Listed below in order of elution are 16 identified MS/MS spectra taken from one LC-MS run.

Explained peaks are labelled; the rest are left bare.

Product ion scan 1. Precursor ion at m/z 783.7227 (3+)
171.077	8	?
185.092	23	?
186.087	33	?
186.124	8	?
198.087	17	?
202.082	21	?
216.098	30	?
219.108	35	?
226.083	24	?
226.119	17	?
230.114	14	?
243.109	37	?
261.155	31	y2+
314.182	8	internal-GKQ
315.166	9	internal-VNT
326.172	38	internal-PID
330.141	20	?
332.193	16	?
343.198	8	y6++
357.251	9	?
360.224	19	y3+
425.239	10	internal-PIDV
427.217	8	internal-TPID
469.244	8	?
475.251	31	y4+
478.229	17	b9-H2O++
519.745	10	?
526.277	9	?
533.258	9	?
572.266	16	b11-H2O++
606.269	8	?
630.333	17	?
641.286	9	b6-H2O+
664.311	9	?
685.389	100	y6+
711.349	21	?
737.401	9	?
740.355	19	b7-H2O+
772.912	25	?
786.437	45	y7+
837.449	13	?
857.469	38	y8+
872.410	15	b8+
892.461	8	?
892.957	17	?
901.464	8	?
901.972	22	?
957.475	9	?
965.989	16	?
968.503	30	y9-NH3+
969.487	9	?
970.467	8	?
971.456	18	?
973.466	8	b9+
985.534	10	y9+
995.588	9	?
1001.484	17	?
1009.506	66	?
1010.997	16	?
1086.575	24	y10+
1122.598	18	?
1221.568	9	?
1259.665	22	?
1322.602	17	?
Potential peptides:
  ETGKQDVNTTSTTQATPIDVNK selected as M+1: fairly high, 90%

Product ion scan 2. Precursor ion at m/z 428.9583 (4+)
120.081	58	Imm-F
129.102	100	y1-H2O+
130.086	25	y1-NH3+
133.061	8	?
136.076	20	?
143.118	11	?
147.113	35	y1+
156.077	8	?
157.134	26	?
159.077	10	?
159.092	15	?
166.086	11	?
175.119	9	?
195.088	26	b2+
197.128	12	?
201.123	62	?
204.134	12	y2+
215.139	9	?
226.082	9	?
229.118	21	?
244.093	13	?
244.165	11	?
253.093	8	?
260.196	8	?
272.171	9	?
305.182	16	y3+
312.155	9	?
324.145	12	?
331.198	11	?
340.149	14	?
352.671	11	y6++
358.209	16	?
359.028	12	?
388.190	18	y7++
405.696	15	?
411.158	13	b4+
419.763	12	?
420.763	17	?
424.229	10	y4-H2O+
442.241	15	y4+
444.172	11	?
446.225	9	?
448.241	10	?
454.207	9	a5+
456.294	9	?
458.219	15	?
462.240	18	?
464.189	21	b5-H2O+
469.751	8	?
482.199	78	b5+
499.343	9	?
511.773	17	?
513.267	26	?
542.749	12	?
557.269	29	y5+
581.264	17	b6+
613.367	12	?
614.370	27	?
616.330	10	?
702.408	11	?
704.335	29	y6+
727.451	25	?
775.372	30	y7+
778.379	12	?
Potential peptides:
  GHTDAVQDLAFDHTGK selected as M+1: high, 99%

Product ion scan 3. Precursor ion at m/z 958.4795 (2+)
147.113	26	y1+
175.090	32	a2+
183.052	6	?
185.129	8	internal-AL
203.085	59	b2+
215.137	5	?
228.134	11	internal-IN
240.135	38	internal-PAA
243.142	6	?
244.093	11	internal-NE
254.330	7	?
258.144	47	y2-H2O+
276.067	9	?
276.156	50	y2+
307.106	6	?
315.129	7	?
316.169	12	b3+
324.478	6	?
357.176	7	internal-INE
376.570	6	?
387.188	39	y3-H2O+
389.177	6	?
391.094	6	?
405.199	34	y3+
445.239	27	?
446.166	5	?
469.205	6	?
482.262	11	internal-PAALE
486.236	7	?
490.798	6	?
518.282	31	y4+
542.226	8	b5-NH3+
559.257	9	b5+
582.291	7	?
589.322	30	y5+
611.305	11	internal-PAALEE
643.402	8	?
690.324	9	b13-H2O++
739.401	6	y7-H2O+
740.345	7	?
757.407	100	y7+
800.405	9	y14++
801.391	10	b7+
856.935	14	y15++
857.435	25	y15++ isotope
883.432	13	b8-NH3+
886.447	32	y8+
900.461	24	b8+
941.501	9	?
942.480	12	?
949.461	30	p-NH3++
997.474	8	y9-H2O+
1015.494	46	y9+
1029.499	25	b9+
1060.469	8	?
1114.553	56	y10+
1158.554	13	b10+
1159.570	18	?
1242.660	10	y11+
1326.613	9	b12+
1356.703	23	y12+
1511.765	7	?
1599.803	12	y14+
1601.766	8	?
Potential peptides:
  AMINENKVEEPAALEEK selected as M+1: high, 99%

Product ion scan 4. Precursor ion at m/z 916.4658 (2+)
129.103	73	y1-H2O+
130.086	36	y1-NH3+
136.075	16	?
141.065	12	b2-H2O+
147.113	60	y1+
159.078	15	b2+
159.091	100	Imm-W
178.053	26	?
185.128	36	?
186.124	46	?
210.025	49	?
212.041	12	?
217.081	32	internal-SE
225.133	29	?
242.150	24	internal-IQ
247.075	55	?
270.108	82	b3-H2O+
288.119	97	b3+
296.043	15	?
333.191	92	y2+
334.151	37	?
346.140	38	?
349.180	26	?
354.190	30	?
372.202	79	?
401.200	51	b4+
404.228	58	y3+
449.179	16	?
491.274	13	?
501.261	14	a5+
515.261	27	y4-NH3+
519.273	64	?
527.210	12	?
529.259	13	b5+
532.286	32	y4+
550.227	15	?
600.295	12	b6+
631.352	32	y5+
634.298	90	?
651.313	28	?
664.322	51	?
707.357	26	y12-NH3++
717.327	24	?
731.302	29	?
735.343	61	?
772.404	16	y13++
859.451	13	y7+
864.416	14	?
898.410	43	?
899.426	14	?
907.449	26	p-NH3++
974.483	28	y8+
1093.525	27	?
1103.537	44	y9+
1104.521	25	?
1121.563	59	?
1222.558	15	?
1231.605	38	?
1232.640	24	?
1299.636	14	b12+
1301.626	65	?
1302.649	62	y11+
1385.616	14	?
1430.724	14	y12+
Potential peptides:
  ASEIQAKEDEVVQAWK selected as M+1: high, 99%

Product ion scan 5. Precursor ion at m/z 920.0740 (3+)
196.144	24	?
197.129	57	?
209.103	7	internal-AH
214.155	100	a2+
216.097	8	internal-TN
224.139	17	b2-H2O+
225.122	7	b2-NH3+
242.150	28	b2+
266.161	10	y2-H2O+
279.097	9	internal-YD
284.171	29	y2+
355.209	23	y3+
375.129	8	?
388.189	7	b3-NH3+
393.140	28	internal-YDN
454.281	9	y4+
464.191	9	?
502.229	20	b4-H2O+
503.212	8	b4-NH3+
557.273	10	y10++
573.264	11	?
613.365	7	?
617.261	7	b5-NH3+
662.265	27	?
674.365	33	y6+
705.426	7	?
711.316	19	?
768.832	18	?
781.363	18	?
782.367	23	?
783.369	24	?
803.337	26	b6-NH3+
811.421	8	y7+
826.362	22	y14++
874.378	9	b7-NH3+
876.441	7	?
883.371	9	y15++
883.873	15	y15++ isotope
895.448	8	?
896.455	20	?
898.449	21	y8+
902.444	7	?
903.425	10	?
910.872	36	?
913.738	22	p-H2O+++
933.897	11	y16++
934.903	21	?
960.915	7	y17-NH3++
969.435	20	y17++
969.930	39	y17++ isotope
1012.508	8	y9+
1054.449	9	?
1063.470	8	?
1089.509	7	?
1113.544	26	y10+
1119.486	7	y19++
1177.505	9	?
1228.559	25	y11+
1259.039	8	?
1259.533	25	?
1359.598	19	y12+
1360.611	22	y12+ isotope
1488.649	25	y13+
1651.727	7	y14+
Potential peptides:
  QIYDNWATNYEMDTNSHGYVAHK selected as M+1: high, 98%

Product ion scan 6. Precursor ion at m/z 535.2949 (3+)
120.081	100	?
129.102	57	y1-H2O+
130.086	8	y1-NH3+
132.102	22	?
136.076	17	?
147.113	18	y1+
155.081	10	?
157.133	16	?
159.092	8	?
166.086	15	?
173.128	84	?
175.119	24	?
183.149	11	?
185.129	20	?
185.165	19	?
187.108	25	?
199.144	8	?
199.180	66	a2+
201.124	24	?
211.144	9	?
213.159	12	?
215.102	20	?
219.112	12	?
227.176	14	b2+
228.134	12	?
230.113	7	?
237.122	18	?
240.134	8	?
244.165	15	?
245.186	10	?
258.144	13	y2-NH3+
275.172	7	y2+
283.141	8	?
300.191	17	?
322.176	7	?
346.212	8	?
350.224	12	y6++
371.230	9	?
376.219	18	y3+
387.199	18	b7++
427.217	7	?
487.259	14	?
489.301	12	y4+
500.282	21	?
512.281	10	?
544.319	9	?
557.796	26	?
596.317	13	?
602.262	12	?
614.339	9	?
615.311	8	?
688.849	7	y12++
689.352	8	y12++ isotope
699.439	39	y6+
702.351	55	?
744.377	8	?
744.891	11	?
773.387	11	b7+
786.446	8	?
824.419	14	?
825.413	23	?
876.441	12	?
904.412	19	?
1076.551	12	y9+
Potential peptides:
  IIDGKDMMPLLTQK selected as M+1: high, 99%

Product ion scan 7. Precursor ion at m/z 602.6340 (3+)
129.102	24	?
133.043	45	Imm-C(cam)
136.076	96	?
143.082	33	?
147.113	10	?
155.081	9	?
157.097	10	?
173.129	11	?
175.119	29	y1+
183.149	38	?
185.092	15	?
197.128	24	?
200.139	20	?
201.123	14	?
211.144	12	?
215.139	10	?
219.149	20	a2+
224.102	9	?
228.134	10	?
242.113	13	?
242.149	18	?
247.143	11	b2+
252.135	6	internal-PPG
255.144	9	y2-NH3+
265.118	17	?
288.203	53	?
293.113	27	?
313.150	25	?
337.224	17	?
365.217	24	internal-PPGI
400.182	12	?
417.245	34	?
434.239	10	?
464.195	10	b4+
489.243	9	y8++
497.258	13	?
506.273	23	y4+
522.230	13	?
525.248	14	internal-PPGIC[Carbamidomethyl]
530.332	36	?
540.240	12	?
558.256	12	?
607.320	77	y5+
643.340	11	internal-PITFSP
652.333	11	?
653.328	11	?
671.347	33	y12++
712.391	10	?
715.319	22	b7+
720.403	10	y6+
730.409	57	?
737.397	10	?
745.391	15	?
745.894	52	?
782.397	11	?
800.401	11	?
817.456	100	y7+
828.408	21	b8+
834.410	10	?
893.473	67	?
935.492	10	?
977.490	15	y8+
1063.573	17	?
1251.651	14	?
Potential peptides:
  VFGC[Carbamidomethyl]PPGIC[Carbamidomethyl]PITFSPR selected as M+1: high, 99%

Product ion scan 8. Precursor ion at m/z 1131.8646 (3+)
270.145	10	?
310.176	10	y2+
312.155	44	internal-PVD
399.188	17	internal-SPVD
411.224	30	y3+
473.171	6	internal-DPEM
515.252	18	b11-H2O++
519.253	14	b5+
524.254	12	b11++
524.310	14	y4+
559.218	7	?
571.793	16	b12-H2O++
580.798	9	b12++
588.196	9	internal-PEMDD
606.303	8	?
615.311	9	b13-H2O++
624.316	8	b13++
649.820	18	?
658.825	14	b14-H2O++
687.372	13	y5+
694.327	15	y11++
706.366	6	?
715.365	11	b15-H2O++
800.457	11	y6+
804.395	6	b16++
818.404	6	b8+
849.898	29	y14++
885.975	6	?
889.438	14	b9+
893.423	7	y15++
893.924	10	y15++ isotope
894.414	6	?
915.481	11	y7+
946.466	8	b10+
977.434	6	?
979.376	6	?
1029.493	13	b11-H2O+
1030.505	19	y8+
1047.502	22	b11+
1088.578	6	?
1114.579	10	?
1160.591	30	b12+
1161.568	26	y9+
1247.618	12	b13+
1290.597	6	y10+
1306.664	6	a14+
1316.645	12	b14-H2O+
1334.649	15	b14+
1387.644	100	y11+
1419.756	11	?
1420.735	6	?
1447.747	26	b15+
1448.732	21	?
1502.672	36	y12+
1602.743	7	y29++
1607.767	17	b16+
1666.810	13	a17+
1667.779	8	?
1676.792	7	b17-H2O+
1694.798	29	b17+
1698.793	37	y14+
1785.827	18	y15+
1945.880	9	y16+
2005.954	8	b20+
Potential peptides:
  STSSRPTTAGTISSLC[Carbamidomethyl]SPVDPEMDDLYITYK selected as M+1: high, 99%

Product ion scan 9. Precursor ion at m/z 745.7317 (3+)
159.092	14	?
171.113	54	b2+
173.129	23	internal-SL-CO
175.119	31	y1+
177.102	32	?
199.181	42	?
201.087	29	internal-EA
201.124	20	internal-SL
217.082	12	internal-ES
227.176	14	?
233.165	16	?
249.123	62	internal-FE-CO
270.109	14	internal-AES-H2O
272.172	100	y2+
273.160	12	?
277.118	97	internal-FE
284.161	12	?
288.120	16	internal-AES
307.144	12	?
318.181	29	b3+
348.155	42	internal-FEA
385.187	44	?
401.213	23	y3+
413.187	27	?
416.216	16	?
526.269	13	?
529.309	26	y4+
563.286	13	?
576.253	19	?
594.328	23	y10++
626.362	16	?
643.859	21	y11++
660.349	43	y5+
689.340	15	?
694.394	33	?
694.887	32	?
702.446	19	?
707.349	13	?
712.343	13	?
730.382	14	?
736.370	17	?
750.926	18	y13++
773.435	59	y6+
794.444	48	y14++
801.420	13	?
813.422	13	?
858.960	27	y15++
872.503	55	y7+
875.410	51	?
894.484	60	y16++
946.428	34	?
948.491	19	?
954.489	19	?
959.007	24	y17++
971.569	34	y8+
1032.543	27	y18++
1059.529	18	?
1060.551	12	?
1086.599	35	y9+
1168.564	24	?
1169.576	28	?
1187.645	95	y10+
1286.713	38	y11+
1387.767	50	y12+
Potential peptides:
  AVFEAESLTVTDVVIMKEPR selected as M+1: high, 99%

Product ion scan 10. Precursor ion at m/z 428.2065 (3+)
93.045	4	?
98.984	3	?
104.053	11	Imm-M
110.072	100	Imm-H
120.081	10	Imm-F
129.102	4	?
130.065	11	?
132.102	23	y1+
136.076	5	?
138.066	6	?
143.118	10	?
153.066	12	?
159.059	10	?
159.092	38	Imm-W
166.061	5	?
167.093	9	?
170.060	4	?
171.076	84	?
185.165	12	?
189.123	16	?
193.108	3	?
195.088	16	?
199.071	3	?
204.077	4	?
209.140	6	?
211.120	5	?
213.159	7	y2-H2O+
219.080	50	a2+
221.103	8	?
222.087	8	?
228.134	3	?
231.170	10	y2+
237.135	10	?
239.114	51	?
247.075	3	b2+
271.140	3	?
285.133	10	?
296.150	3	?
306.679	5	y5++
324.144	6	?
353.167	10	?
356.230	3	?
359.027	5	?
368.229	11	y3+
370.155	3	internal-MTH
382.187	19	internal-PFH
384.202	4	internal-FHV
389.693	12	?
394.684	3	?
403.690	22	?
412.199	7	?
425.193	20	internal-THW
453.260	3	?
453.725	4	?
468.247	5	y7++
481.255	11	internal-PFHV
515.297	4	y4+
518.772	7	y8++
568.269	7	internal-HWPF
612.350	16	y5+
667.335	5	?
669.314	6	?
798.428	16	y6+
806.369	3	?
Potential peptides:
  DMTHWPFHVI: high, 99%

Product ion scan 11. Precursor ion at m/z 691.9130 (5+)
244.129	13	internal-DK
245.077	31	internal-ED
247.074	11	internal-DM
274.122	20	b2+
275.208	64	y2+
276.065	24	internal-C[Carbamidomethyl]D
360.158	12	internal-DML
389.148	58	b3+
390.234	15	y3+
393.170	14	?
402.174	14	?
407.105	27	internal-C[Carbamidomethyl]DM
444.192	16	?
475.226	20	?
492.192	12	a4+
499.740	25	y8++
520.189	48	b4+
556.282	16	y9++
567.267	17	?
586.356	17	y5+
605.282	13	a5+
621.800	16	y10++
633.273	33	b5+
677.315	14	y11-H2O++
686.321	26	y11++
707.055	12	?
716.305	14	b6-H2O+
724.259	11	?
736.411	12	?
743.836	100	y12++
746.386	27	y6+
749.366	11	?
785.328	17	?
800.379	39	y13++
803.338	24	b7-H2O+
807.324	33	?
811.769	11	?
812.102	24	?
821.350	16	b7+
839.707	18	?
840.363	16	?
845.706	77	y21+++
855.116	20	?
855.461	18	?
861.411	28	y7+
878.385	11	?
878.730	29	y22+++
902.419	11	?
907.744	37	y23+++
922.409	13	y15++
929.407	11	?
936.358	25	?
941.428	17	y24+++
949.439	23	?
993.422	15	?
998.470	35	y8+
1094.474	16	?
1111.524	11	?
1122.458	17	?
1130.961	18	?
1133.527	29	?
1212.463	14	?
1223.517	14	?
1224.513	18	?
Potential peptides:
  LC[Carbamidomethyl]DMLTSVGDRFSEDEIDEMLHDC[Carbamidomethyl]PVDKK selected as M+1: high, 99%

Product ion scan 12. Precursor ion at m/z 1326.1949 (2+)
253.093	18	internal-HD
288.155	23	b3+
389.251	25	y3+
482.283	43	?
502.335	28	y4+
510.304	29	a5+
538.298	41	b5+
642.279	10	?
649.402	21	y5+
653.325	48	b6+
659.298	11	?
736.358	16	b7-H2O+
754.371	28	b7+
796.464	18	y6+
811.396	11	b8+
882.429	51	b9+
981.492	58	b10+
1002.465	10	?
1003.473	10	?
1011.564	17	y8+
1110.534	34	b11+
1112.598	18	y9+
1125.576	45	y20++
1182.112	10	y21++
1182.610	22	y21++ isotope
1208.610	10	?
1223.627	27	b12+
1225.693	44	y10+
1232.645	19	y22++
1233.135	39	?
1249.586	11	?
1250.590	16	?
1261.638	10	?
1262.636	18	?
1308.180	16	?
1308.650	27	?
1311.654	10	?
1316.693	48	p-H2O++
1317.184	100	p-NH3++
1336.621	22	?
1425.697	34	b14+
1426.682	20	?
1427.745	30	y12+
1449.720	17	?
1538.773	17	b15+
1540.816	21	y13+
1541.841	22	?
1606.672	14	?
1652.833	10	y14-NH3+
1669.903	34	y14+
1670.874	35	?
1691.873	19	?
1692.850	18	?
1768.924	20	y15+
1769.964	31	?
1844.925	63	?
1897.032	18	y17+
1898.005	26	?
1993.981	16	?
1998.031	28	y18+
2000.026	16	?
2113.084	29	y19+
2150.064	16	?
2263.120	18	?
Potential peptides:
  SVTLHDTGAVELSDLTSQFFLNKK selected as M+1: high, 99%

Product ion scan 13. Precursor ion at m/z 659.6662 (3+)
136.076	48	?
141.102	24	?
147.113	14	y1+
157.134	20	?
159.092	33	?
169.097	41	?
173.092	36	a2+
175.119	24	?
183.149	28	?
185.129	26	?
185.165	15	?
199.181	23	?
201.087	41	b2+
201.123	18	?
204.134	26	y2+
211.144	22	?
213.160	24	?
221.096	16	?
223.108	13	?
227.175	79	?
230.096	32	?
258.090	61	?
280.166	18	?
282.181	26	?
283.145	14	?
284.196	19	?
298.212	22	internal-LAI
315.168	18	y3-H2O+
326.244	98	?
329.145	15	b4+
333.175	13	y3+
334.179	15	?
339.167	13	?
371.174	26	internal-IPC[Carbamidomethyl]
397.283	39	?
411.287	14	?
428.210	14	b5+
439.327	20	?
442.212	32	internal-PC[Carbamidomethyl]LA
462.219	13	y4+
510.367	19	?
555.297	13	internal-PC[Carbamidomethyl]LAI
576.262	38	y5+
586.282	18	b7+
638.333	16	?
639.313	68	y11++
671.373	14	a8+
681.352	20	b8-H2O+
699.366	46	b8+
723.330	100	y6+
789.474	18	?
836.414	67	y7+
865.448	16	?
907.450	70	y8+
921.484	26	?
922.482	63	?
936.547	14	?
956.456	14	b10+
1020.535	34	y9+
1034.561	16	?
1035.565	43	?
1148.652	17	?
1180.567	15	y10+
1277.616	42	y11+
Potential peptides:
  AEAGVTGIPC[Carbamidomethyl]LAIFNEEGK selected as M+1: high, 99%

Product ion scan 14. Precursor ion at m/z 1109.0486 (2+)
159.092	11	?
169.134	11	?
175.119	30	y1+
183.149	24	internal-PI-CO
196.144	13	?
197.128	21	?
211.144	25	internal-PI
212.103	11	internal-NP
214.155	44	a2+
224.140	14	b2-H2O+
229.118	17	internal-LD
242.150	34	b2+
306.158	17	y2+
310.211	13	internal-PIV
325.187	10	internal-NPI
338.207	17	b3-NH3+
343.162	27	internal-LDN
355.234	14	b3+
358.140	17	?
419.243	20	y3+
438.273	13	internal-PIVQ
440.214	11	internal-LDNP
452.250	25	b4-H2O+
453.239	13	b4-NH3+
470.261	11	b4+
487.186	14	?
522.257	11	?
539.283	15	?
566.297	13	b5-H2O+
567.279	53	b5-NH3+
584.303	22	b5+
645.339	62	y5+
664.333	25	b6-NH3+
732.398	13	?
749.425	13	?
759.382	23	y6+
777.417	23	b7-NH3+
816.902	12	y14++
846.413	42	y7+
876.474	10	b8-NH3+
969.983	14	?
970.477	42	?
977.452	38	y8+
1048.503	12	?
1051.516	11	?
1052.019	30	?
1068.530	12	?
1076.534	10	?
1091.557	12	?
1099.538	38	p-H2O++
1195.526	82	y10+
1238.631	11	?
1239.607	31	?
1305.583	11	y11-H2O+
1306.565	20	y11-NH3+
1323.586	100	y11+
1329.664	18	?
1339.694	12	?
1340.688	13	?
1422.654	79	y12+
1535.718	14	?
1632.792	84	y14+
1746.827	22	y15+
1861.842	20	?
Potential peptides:
  QILDNPIVQSMMSNPELMR selected as M+1: high, 99%

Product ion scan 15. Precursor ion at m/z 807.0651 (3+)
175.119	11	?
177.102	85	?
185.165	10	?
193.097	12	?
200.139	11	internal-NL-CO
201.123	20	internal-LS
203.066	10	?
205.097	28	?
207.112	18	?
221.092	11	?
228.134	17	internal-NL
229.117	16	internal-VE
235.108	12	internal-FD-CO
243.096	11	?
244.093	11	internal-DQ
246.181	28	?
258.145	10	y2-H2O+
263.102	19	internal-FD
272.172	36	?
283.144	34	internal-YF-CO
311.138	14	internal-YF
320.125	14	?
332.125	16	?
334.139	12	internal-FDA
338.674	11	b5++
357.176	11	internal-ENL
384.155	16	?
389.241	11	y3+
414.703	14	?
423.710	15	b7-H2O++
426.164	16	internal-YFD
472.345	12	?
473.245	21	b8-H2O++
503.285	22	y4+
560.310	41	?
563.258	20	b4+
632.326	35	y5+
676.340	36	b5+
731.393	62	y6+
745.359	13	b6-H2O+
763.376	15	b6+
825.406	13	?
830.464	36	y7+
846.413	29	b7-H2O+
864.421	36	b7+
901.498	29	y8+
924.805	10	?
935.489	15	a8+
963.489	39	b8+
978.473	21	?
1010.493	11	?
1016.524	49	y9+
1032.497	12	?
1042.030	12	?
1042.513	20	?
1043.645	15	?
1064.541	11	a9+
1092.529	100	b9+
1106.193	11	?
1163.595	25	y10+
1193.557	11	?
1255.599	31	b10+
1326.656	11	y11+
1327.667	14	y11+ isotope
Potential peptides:
  RDQYLSTVEYFDAVVENLEK selected as M+1: high, 99%

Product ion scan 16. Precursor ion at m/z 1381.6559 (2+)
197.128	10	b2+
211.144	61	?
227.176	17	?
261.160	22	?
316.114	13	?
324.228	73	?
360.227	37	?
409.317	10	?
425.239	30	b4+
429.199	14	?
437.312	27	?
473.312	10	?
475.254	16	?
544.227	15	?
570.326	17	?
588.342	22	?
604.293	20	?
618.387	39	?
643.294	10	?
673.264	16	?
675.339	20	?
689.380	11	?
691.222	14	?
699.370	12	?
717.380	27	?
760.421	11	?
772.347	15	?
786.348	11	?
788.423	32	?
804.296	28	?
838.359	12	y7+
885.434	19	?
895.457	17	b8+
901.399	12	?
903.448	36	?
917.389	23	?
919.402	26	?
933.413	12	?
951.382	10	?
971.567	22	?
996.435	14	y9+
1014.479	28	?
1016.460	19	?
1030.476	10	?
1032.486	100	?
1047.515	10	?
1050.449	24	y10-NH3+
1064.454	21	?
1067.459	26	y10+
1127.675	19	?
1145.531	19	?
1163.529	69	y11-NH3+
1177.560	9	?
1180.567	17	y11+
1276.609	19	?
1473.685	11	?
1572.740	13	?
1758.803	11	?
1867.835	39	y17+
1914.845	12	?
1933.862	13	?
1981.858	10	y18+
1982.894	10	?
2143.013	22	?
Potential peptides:
  PVLDLGWNPFDDNVIASASEDC[Carbamidomethyl]SIK: fairly high, 90%

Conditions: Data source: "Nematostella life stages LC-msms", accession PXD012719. The sample comes from Nematostella vectensis. enzyme=trypsin. Fragmentation: HCD; instrument: Q Exactive.